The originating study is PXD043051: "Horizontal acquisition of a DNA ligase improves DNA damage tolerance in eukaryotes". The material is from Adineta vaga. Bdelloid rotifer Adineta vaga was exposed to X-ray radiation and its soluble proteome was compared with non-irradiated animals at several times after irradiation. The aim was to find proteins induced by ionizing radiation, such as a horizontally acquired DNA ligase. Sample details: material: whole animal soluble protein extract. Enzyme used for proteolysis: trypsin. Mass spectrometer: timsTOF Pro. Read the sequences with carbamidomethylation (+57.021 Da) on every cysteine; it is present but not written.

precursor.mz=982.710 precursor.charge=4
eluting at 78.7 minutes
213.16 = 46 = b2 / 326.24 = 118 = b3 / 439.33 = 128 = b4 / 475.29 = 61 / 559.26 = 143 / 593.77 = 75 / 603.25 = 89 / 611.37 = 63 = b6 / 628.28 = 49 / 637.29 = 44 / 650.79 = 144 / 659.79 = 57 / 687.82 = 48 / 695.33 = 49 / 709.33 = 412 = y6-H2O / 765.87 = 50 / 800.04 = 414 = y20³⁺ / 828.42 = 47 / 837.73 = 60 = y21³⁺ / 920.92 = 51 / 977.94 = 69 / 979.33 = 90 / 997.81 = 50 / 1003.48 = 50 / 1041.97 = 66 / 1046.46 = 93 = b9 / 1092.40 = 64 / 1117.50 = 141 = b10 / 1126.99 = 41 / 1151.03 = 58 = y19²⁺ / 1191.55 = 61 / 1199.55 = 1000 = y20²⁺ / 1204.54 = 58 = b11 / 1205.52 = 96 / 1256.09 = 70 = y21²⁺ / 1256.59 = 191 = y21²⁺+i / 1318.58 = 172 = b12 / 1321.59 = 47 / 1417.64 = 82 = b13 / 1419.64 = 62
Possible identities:
#1 LVILGDCCDASNVIPFAQNCDVLVHECTHDNTLQ - 90%
Modifications: only the fixed ones | Matched intensity: 66% | Cleavages seen: 11 of 33 | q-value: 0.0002 | Cleavage: one end was not made by the enzyme | Residues whose order the peaks leave open: L1-V2, G5-D6, C7-D9, F16-Q34